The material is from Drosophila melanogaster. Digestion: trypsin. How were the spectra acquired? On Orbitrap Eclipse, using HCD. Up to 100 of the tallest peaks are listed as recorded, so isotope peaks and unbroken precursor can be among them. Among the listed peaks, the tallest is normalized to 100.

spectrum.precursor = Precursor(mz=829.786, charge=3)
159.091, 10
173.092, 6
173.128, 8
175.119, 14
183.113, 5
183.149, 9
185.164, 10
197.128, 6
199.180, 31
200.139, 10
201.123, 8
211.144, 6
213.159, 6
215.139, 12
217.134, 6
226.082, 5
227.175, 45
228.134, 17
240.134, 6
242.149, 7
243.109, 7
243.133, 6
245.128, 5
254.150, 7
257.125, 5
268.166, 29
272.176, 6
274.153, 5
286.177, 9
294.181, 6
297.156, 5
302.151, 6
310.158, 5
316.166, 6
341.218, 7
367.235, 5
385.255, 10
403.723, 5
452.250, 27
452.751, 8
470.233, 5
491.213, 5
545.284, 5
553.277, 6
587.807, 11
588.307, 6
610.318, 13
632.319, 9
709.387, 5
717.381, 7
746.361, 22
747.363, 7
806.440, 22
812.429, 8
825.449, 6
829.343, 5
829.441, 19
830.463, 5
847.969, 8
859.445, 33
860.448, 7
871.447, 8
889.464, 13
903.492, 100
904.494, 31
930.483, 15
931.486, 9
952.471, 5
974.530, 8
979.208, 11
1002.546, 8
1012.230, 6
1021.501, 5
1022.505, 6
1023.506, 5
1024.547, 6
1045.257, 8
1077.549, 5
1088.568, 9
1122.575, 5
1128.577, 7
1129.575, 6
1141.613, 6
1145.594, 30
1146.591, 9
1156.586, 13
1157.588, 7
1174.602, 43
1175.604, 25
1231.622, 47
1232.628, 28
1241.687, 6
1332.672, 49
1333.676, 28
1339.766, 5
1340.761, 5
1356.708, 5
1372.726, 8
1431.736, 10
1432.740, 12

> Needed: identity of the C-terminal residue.
Lysine, i.e. K.

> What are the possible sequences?
ATLLFDVELINIGNAPPTTNVFK
Estimated confidence: confident
Next best: none close

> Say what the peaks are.
b2 173.092
y3^2 197.128
int GNA 243.109
y4^2 254.150
b3-H2O 268.166
b3 286.177
y2 294.181
int LIN 341.218
y7^2 403.723
y8^2 452.250
y8^2 isotope 452.751
int FDVE 491.213
int PPTTNV 610.318
y6 709.387
y7 806.440
b8-H2O 871.447
b8 889.464
y8 903.492
y8 isotope 904.494
y9 974.530
b9 1002.546
y10 1088.568
y11-NH3 1128.577
y11-NH3 isotope 1129.575
y11 1145.594
y11 isotope 1146.591
y13 1372.726

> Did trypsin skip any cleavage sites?
Missed sites: 0.

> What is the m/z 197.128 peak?
The peak at m/z 197.128 is y3^2: the last 3 residues (VFK), charge 2+.

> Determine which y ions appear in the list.
y2, y3, y4, y6, y7, y8, y9, y10, y11 and y13.